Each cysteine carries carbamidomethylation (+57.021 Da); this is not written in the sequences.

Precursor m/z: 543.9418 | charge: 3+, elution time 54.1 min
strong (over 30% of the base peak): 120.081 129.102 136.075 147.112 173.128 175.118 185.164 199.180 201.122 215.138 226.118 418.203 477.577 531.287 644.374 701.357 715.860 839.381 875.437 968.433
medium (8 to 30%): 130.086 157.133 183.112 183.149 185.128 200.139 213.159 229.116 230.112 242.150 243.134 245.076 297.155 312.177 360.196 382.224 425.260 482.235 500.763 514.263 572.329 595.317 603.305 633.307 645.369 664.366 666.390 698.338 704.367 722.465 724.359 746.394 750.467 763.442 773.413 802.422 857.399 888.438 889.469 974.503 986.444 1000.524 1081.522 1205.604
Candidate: EVDRLEDELINER
How sure: high, 99%
Mods: none
Molecular formula: C67H112N20O27
Calculated monoisotopic mass: 1628.8006 Da
Matched intensity: 32%
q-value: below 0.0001
Precursor neutral mass: 1628.804 Da
Order not shown by the fragments: E1-V2, D3-E6, N11-E12
Fragment annotation: 531.29 (y4), 418.20 (y3), 175.12 (y1), 201.12 (a2), 968.43 (b8-H2O), 701.36 (y11++), 839.38 (b7-H2O), 644.37 (y5), 482.24 (b4-H2O), 595.32 (b5-H2O), 986.44 (b8), 724.36 (b6-H2O), 857.40 (b7), 1081.52 (b9-H2O), 229.12 (b2), 773.41 (y6), 888.44 (y7), 514.26 (y4-NH3)

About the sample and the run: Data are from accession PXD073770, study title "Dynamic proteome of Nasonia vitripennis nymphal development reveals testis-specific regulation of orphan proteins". The origin of the sample is Nasonia vitripennis. Cleavage enzyme: trypsin. Instrument = Q Exactive HF.